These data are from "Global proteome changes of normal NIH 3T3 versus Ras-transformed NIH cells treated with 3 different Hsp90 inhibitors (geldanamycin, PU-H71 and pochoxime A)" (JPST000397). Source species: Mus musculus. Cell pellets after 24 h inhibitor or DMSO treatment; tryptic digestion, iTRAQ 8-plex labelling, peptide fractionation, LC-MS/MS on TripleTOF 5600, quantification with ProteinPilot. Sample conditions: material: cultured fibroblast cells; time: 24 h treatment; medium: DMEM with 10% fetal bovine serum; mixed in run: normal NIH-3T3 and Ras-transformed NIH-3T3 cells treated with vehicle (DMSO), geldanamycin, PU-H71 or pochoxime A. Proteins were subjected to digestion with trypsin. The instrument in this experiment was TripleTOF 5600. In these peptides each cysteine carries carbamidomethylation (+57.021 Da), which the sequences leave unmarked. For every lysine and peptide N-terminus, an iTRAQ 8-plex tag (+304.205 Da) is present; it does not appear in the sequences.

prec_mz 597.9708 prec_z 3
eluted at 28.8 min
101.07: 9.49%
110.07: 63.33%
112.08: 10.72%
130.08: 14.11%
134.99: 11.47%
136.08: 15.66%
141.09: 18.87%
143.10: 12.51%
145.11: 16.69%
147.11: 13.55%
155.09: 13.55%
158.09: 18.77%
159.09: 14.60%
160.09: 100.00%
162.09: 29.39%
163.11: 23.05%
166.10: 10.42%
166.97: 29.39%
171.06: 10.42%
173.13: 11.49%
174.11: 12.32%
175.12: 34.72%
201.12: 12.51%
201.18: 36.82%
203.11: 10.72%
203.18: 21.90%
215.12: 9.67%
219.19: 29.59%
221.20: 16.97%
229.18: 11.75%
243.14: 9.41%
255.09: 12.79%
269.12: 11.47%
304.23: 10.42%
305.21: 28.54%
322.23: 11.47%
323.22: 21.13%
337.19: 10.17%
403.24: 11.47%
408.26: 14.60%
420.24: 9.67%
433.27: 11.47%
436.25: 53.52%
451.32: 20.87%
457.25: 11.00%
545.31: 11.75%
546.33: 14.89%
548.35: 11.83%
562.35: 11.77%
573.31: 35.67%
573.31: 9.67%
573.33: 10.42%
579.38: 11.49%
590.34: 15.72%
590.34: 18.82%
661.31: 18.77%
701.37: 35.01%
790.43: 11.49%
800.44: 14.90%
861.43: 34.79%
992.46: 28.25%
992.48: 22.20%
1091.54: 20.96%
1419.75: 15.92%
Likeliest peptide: MHQVMSIEEVER, probability 99%
Calculated mass: 1790.8962 Da | Explained intensity: 31% | Bonds covered: 8 of 11 | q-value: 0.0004 | Source protein: Charged multivesicular body protein 6 (Chmp6, P0C0A3) | Location: 114-125 | Taxon: Mus musculus | Stretches of unproven order: S6-I7, V10-E11
Assigned peaks:
* 110.07 = imm(H)
* 436.25 = b1
* 701.37 = b3
* 861.43 = y7
* 175.12 = y1
* 305.21 = cleaved tag
* 992.48 = y8
* 1091.54 = y9
* 661.31 = y5
* 800.44 = b4
* 408.26 = a1
* 545.31 = a2
* 403.24 = y3
* 573.31 = b2
* 101.07 = imm(Q)